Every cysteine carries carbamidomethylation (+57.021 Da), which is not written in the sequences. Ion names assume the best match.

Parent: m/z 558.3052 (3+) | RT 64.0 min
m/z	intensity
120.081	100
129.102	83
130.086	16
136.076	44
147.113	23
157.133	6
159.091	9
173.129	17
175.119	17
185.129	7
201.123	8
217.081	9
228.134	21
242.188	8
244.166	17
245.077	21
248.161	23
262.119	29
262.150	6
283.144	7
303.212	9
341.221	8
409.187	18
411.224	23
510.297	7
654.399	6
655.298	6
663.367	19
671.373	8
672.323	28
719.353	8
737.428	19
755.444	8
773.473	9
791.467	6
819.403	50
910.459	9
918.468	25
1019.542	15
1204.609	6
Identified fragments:
ion	m/z
imm F	120.08
y1-H2O	129.10
y1-NH3	130.09
imm Y	136.08
y1	147.11
int(TV-CO)	173.13
int(TV)	201.12
b3	228.13
int(IK)	242.19
y2	248.16
int(FN)	262.12
b4	341.22
int(FNF)	409.19
y3	411.22
b7	654.40
y5-NH3	655.30
y5	672.32
b8-H2O	737.43
b8	755.44
y6	819.40
y7	918.47
y10	1204.61
Proposed peptides: {"AGVIKNATVFNFYTK": "99%"}
Chemical formula: C79H121N19O21
Calculated mass: 1671.8984 Da
Organism: Streptococcus mutans
Precursor neutral mass: 1671.894 Da

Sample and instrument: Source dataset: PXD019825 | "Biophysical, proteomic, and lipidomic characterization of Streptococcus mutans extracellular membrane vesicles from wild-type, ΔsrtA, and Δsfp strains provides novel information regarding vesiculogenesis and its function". Sampled organism(s): Streptococcus mutans serotype C. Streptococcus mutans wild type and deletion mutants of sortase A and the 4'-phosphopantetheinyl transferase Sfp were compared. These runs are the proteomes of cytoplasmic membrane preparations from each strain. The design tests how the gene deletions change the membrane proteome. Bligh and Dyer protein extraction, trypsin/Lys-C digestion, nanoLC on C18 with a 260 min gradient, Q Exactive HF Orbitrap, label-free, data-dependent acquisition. The sample: material: cytoplasmic membrane; medium: Terleckyj defined medium; genotype: sfp deletion. The protease used was trypsin. For these measurements the instrument was Q Exactive HF.